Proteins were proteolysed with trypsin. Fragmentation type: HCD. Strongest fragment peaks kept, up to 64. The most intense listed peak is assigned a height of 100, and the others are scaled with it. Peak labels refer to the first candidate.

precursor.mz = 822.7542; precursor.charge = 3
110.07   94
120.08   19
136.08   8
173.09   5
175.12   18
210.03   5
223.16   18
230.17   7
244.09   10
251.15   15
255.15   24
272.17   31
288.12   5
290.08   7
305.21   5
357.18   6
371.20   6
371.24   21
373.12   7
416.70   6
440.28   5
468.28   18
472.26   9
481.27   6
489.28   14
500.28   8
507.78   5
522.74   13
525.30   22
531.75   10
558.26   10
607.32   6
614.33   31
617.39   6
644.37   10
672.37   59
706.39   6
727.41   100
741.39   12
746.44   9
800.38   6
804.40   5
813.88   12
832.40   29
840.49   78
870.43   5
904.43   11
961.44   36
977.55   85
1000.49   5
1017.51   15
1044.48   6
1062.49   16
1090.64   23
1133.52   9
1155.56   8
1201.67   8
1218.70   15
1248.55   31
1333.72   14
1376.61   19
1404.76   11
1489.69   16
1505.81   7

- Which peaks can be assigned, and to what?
  175.12 [y1 +R], 272.17 [y2 +P], 371.24 [y3 +V], 500.28 [y4 +E], 614.33 [y5 +N], 727.41 [y6 +L], 840.49 [y7 +I], 977.55 [y8 +H], 489.28 [y8^2+], 1090.64 [y9 +L], 1218.70 [y10 +Q], 1333.72 [y11 +D], 1404.76 [y12 +A], 1505.81 [y13 +T], 468.28 [b1 +(tmtpro)-Y], 525.30 [b2 +G], 672.37 [b3 +F], 832.40 [b4 +C(cam)], 961.44 [b5 +E], 1062.49 [b6 +T], 1133.52 [b7 +A], 1248.55 [b8 +D], 1376.61 [b9 +Q], 1489.69 [b10 +L], 813.88 [b11^2+ +H], 870.43 [b12^2+ +I], 255.15 [y2-NH3], 1201.67 [y10-NH3], 1044.48 [b6-H2O], 440.28 [a1], 644.37 [a3], 804.40 [a4], 173.09 [int TA], 223.16 [int LH-CO], 244.09 [int DQ], 251.15 [int LH], 288.12 [int TAD], 290.08 [int C(cam)E], 357.18 [int DQL], 110.07 [immonium H], 120.08 [immonium F], 136.08 [immonium Y], 305.21 [tag ion]

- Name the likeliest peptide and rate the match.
  (tmtpro)-YGFC(cam)ETADQLHILNEVPR - 99%

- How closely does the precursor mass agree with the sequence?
  +3.0 ppm, based on a calculated m/z of 822.7517.